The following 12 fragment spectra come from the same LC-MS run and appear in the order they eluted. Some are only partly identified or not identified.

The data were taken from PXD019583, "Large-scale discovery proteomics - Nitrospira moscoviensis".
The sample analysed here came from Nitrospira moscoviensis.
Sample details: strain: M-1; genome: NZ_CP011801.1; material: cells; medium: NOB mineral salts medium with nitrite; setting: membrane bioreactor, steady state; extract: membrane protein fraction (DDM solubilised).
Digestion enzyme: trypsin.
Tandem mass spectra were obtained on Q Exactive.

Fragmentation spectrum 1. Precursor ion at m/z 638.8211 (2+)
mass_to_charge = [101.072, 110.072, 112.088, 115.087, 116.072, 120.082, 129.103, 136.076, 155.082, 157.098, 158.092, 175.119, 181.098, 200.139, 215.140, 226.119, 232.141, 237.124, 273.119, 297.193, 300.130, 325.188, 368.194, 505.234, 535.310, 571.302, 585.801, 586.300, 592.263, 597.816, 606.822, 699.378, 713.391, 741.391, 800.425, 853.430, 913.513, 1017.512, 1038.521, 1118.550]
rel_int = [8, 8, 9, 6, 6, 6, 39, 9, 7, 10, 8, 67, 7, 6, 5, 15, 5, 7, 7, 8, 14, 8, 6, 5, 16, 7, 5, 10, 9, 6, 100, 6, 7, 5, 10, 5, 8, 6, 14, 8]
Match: [+27.9949]-DRLTINM[+15.9949]VDR, 35%
Identified fragments:
112.088 → R-NH3 immonium
158.092 → y1-NH3
175.119 → y1
273.119 → y2-NH3
300.130 → b2
606.822 → parent-CH4SO(2+)
699.378 → y6-CH4SO
713.391 → a6
741.391 → b6
800.425 → y7-CH4SO
913.513 → y8-CH4SO
1038.521 → b9-CH4SO

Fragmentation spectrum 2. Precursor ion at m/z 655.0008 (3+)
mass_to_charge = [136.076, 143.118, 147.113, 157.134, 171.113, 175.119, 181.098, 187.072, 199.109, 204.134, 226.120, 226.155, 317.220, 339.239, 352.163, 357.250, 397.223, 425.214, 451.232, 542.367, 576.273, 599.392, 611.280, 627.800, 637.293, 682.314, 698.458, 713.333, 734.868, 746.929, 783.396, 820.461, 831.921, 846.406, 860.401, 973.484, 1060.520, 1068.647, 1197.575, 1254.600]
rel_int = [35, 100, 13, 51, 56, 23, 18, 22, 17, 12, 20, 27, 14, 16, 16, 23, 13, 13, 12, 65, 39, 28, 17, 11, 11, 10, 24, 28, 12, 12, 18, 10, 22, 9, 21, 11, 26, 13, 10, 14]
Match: GIEPPTLGHSIFHGQSER via the M+1 peak, 99%
Elemental formula: C86H132N26O27 | From protein: Putative TonB-dependent siderophore receptor (NITMOv2_3447, A0A0K2GG49)
Identified fragments:
143.118 → a2
171.113 → b2
175.119 → y1
181.098 → int. PT-H2O
199.109 → int. PT
576.273 → y5
627.800 → y11(2+)
713.333 → y6
734.868 → y13(2+)
783.396 → y14(2+)
831.921 → y15(2+)
860.401 → y7
973.484 → y8
1060.520 → y9
1197.575 → y10
1254.600 → y11

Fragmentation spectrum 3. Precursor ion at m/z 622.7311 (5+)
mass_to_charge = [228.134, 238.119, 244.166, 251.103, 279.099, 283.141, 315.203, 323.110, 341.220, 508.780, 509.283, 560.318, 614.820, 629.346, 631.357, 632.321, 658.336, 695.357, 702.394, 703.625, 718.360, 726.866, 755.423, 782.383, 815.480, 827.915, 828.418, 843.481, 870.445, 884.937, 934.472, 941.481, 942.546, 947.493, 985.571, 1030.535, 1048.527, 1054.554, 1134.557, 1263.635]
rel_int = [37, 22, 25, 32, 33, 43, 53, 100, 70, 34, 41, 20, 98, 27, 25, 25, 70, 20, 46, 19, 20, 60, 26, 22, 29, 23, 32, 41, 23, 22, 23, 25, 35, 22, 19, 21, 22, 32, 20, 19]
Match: N[+0.9840]GKPFRIDTIVVSTQHSPDVTNREIER, 80%; NGKPFRIDTIVVSTQHSPDVTNREIER via the M+1 peak, 10%
Either deamidation, or the instrument picked a heavier isotope.
From protein: S-adenosylmethionine synthase (metK, A0A0K2G880)
Identified fragments for the first candidate:
283.141 → b3-H2O
508.780 → y8(2+)
509.283 → y8(2+) 13C
614.820 → y10(2+)
629.346 → int. PFRID
658.336 → y11(2+)
702.394 → y5
726.866 → y12(2+)
782.383 → y13-NH3(2+)
884.937 → y15(2+)
934.472 → y16(2+)
1030.535 → b9

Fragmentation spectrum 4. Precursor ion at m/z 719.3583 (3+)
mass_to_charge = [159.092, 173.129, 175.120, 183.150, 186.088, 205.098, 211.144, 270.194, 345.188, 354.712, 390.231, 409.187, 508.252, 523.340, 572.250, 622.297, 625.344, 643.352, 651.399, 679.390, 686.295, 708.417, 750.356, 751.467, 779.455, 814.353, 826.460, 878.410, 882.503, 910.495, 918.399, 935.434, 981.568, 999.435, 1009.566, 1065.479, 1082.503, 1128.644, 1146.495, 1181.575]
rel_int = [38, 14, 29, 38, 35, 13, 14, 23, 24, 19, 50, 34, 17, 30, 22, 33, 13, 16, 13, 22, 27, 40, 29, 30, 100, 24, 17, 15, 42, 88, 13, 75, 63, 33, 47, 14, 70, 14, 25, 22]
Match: RIPGVGQAMVFGQQNYSM[+15.9949]R via the M+1 peak, 99%
Elemental formula: C92H147N29O27S2 | From protein: Multidrug efflux system protein (NITMOv2_0025, A0A0K2G6J6)
Identified fragments:
175.120 → y1
183.150 → int. IP-CO
186.088 → int. GQ
205.098 → y3(2+)
211.144 → int. IP
270.194 → b2
345.188 → y3-CH4SO
354.712 → b7(2+)
390.231 → b8(2+)
409.187 → y3
508.252 → y4-CH4SO
523.340 → b5
572.250 → y4
622.297 → y5-CH4SO
686.295 → y5
708.417 → b7
750.356 → y6-CH4SO
779.455 → b8
814.353 → y6
878.410 → y7-CH4SO
882.503 → a9
910.495 → b9
935.434 → y8-CH4SO
981.568 → a10
999.435 → y8
1009.566 → b10
1082.503 → y9-CH4SO
1146.495 → y9
1181.575 → y10-CH4SO

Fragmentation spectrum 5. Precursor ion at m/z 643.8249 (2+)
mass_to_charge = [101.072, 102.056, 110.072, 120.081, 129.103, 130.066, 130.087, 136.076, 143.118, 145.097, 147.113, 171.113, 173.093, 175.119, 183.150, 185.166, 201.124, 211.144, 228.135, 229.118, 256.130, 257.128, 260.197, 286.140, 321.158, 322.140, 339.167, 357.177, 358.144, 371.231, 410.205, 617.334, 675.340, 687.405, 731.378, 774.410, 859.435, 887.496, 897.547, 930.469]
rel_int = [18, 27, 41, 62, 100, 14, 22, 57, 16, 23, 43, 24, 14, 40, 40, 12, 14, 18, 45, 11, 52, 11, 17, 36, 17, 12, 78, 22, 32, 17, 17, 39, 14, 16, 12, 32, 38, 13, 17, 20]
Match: [+27.9949]-NITAGANPMEIK, 90%
Elemental formula: C54H91N15O19S | From protein: Chaperonin GroEL (groEL, A0A0K2G9S5)
Identified fragments:
102.056 → E immonium
129.103 → y1-H2O
130.087 → y1-NH3
147.113 → y1
228.135 → a2
256.130 → b2
260.197 → y2
339.167 → b3-H2O
357.177 → b3
358.144 → int. PME
371.231 → y3-H2O
410.205 → b4-H2O
617.334 → y5
731.378 → y6
859.435 → y8
930.469 → y9

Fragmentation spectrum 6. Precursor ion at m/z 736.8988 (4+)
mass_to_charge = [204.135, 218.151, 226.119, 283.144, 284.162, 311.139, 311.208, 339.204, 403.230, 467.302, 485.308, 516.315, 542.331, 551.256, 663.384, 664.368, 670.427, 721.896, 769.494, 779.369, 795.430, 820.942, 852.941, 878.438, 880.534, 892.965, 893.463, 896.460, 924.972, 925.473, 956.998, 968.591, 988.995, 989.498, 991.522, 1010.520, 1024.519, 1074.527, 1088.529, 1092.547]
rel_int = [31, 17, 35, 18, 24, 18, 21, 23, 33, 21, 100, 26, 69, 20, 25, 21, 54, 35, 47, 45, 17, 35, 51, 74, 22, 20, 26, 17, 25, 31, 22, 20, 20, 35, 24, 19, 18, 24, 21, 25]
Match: DRLTINM[+15.9949]VDRVLFDSGQAQVK[+57.0215]PAGLK, 30%; DRLTINM[+15.9949]VDRVLFDSGQAQVKPAGLK[+57.0215], 5%
Too few site-determining ions to place the modification firmly.
Identified fragments for the first candidate:
226.119 → int. PAG
339.204 → int. PAGL
485.308 → y5
670.427 → y6
721.896 → b12(2+)
769.494 → y7
795.430 → b13(2+)
852.941 → b14(2+)
880.534 → y8-NH3
896.460 → b15(2+)
924.972 → b16(2+)
925.473 → b16(2+) 13C
968.591 → y9
988.995 → b17(2+)
989.498 → b17(2+) 13C
1024.519 → b18(2+)
1074.527 → b9

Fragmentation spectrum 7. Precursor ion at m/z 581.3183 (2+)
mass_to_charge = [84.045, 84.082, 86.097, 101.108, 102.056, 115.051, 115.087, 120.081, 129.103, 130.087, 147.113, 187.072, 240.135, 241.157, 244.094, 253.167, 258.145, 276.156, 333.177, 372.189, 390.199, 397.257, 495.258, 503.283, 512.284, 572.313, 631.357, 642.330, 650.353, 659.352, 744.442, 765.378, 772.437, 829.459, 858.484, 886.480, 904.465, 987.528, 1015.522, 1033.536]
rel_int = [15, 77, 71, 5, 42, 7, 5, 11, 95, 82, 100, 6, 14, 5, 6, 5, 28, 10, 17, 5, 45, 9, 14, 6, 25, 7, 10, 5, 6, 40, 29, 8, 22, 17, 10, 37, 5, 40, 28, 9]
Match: [+27.9949]-VLRDFIGGEK, 90%
Elemental formula: C52H84N14O16 | From protein: Multifunctional fusion protein (rplJL, A0A0K2G9H7)
Identified fragments:
84.045 → E-H2O immonium
84.082 → K-NH3 immonium
86.097 → L/I immonium
101.108 → K immonium
102.056 → E immonium
115.051 → int. GG
120.081 → F immonium
129.103 → y1-H2O
130.087 → y1-NH3
147.113 → y1
187.072 → int. GE
241.157 → b2
244.094 → int. GGE
258.145 → y2-H2O
276.156 → y2
333.177 → y3
372.189 → y4-H2O
390.199 → y4
397.257 → b3
495.258 → b4-NH3
503.283 → y5
512.284 → b4
572.313 → parent-H2O(2+)
631.357 → a5
642.330 → b5-NH3
650.353 → y6
659.352 → b5
744.442 → a6
765.378 → y7
772.437 → b6
829.459 → b7
858.484 → a8
886.480 → b8
987.528 → a9
1015.522 → b9

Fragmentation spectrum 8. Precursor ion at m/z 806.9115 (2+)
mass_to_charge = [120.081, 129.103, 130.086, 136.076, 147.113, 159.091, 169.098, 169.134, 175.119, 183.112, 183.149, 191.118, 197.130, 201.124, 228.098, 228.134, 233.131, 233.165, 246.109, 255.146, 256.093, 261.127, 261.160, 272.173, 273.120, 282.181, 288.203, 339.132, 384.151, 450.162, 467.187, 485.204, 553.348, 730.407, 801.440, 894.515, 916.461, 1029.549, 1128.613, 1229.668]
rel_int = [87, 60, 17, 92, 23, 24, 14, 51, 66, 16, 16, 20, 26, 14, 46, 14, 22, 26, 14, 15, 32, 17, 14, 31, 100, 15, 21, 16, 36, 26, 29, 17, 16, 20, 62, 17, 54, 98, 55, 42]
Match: SD[-18.0106]AQTVLDANAAWLR, 80%; S[-18.0106]DAQTVLDANAAWLR, 10%
Too few site-determining ions to place the modification firmly.
From protein: Peptidoglycan-associated lipoprotein (pal, A0A0K2GHI1)
Identified fragments for the first candidate:
159.091 → W immonium
175.119 → y1
183.112 → int. TV-H2O
201.124 → int. TV
228.098 → a3
256.093 → b3
288.203 → y2
384.151 → b4
467.187 → b5-H2O
485.204 → b5
730.407 → y6
801.440 → y7
916.461 → y8
1029.549 → y9
1128.613 → y10
1229.668 → y11

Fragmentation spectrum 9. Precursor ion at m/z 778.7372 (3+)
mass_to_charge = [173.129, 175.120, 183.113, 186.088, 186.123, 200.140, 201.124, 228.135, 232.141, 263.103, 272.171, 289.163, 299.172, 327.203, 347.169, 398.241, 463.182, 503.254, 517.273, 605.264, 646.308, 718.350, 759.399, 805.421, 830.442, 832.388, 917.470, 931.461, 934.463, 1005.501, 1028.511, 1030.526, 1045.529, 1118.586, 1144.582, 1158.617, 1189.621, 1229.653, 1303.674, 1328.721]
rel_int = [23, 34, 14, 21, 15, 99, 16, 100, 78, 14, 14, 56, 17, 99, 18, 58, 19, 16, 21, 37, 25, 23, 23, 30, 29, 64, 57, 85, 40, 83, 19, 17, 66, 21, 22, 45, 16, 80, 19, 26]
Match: TRITAFDEALANVVNINSDNR via the M+1 peak, 99%
Elemental formula: C98H161N31O35 | From protein: Putative TonB-dependent siderophore receptor (NITMOv2_3447, A0A0K2GG49)
Identified fragments:
175.120 → y1
186.088 → int. AN
186.123 → b3(2+)
228.135 → b4-NH3(2+)
263.103 → int. FD
289.163 → y2
299.172 → int. LAN
327.203 → int. VNI
398.241 → int. LANV
463.182 → int. AFDE
503.254 → b9(2+)
605.264 → y5
718.350 → y6
805.421 → b7
832.388 → y7
931.461 → y8
934.463 → b8
1005.501 → b9
1030.526 → y9
1118.586 → b10
1144.582 → y10
1189.621 → b11
1303.674 → b12

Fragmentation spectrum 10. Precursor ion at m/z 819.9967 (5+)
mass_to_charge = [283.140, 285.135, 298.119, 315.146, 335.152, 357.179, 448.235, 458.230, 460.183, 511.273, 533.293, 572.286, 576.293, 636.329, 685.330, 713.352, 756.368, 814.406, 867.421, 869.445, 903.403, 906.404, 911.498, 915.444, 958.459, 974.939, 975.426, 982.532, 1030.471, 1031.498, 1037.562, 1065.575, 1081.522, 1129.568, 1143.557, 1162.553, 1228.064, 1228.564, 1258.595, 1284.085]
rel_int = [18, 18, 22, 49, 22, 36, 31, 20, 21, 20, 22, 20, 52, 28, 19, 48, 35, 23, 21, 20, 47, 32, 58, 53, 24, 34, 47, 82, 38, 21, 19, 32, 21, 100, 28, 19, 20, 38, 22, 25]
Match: LLNGREIDAM[+15.9949]PVWQMYLVHFQDYDLDTTHQIC[+57.0215]R via the M+2 peak, 95%
Elemental formula: C181H273N49O54S3 | From protein: Putative Nitrite oxidoreductase, alpha subunit (NITMOv2_4538, A0A0K2GJY5)
Identified fragments:
285.135 → int. HF
315.146 → int. WQ
335.152 → y2
357.179 → y5(2+)
448.235 → y3
458.230 → y7(2+)
572.286 → y9(2+)
576.293 → y4
713.352 → y5
814.406 → y6
906.404 → y14(2+)
911.498 → b8
915.444 → y7
958.459 → b16-H2O(2+)
974.939 → y15(2+)
982.532 → b9
1030.471 → y8
1065.575 → b10-CH4SO
1129.568 → b10
1143.557 → y9
1162.553 → y18(2+)
1228.064 → y19(2+)
1228.564 → y19(2+) 13C
1258.595 → y10

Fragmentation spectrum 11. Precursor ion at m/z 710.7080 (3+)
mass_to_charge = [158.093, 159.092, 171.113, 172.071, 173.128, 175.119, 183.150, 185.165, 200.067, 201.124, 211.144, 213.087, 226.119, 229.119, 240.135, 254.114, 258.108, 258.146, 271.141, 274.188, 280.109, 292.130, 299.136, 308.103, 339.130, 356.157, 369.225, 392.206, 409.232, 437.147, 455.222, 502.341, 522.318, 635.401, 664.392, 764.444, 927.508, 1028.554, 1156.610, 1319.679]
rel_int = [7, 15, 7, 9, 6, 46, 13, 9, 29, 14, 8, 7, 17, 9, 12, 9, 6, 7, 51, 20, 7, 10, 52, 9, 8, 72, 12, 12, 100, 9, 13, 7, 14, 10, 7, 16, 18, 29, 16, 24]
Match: [+27.9949]-GNVGVIGSVYQTYELIPHR, 90%
Elemental formula: C96H148N26O29 | From protein: Transporter (NITMOv2_1616, A0A0K2GAS0)
Identified fragments:
158.093 → y1-NH3
171.113 → int. IG
172.071 → a2
175.119 → y1
183.150 → int. IP-CO
200.067 → b2
211.144 → int. IP
240.135 → int. IGS-H2O
258.146 → int. IGS
271.141 → a3
292.130 → int. YQ
299.136 → b3
339.130 → b4-NH3
356.157 → b4
392.206 → y3-NH3
409.232 → y3
455.222 → b5
522.318 → y4
635.401 → y5
764.444 → y6
927.508 → y7
1028.554 → y8
1156.610 → y9
1319.679 → y10

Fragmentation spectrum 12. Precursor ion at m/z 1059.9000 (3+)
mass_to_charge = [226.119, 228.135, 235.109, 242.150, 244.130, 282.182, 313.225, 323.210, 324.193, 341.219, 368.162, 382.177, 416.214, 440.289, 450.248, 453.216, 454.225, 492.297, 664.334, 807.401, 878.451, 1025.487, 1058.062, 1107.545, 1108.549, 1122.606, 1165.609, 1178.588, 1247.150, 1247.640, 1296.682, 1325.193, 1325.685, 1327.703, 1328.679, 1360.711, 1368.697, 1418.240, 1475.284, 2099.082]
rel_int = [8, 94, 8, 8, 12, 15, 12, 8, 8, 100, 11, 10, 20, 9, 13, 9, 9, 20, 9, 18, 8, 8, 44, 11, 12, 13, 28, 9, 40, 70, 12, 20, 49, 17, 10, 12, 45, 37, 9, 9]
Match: NLIVSGVYSQPITSWWSQALTLARSNQR via the M+2 peak, 90%
Elemental formula: C142H223N41O42 | From protein: Putative Vitamin B12 transporter BtuB (NITMOv2_1830, A0A0K2GBC1)
Identified fragments:
226.119 → int. QP
228.135 → b2
244.130 → int. VSG
313.225 → a3
323.210 → b3-H2O
324.193 → b3-NH3
341.219 → b3
440.289 → b4
1058.062 → y18(2+)
1165.609 → y20(2+)
1247.150 → y21(2+)
1296.682 → y22(2+)
1325.193 → y23(2+)
1325.685 → y23(2+) 13C
1327.703 → y12-NH3
1368.697 → y24(2+)
1418.240 → y25(2+)